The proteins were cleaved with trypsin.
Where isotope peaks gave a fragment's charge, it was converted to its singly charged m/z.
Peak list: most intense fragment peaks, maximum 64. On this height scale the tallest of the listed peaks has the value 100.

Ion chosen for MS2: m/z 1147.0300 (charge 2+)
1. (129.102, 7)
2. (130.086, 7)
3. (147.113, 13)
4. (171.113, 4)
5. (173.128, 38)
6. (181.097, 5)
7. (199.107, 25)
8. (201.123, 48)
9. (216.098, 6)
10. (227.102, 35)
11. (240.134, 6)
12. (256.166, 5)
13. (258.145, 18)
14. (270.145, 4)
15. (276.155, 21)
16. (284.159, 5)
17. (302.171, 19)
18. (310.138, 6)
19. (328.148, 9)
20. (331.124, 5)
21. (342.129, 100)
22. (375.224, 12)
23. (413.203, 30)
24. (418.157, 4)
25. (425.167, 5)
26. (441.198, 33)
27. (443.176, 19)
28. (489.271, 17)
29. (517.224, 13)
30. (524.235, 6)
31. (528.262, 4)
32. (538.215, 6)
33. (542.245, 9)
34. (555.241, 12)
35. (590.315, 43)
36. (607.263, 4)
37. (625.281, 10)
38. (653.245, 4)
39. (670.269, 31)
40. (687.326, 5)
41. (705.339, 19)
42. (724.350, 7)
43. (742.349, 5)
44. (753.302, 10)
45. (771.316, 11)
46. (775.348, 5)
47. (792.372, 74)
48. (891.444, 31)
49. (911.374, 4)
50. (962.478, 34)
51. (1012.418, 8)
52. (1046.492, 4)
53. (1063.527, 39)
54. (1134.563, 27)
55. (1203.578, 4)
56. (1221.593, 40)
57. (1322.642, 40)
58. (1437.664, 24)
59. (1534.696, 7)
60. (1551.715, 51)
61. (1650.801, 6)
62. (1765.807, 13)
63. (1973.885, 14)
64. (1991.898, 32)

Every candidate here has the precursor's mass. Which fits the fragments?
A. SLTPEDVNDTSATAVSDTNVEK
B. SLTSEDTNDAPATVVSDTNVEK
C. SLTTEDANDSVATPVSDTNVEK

A; SLTPEDVNDTSATAVSDTNVEK.

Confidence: strong, 90%
Fragment assignments: y1-H2O (129.102); y1-NH3 (130.086); y1 (147.113); int(AV) (171.113); a2 (173.128); int(TP-H2O) (181.097); int(TP) (199.107); b2 (201.123); int(TN) (216.098); int(PE) (227.102); y2-H2O (258.145); y2 (276.155); b3-H2O (284.159); b3 (302.171); int(TPE-H2O) (310.138); int(TPE) (328.148); int(NDT) (331.124); int(PED) (342.129); y3 (375.224); int(NDTS) (418.157); int(PEDV) (441.198); int(TPED) (443.176); y4 (489.271); b5 (528.262); int(PEDVN) (555.241); y5 (590.315); b6-H2O (625.281); int(PEDVND) (670.269); y6-H2O (687.326); y6 (705.339); b7-H2O (724.350); y7-NH3 (775.348); y7 (792.372); y8 (891.444); y9 (962.478); y10-NH3 (1046.492); y10 (1063.527); y11 (1134.563); y12-H2O (1203.578); y12 (1221.593); y13 (1322.642); y14 (1437.664); y15-NH3 (1534.696); y15 (1551.715); y17 (1765.807); y19-H2O (1973.885); y19 (1991.898)